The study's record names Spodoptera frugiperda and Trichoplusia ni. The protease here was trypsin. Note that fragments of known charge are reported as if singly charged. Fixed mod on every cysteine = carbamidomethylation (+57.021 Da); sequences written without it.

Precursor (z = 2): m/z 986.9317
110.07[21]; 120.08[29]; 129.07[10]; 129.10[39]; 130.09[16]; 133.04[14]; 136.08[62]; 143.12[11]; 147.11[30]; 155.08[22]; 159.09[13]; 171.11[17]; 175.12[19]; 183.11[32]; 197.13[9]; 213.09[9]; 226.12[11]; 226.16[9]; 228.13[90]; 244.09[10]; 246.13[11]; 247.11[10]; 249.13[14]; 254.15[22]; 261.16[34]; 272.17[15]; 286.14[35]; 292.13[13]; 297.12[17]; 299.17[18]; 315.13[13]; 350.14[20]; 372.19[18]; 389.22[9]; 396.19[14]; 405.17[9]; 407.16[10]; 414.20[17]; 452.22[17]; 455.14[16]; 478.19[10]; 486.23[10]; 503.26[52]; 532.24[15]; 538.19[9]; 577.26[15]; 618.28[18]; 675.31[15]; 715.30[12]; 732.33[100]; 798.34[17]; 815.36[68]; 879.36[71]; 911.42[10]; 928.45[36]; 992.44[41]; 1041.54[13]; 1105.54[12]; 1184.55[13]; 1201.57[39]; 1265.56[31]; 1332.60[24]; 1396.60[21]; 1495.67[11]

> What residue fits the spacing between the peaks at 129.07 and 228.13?
The two peaks differ by 99.06; this matches valine (V), residue mass 99.07.

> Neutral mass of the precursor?
The neutral mass is 1971.849 Da, from (m/z − 1.00728) × 2.

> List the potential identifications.
- GAVADYMCLIM(+15.99)GGDNQNK, 99%

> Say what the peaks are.
129.07: b2
129.10: y1-H2O
130.09: y1-NH3
133.04: imm C(cam)
136.08: imm Y
143.12: internal AV-CO
147.11: y1
171.11: internal AV
228.13: b3
261.16: y2
286.14: internal VAD
299.17: b4
350.14: internal ADY
372.19: y3-NH3
389.22: y3
396.19: b5-H2O
414.20: b5
455.14: internal YMC
486.23: y4-NH3
503.26: y4
577.26: b6
618.28: y5
675.31: y6
715.30: y7-NH3
732.33: y7
815.36: y8-CH4SO
879.36: y8
928.45: y9-CH4SO
992.44: y9
1105.54: y10
1201.57: y11-CH4SO
1265.56: y11
1332.60: y12-CH4SO
1396.60: y12
1495.67: y13-CH4SO

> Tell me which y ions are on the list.
y1, y2, y3, y4, y5, y6, y7, y8, y9, y10, y11 and y12.

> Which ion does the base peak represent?
The annotation at m/z 732.33 is y7, which stands for the last 7 residues (GGDNQNK), charge 1+.

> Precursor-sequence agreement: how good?
Theoretical m/z = 986.9317, thus error = 0.0 ppm.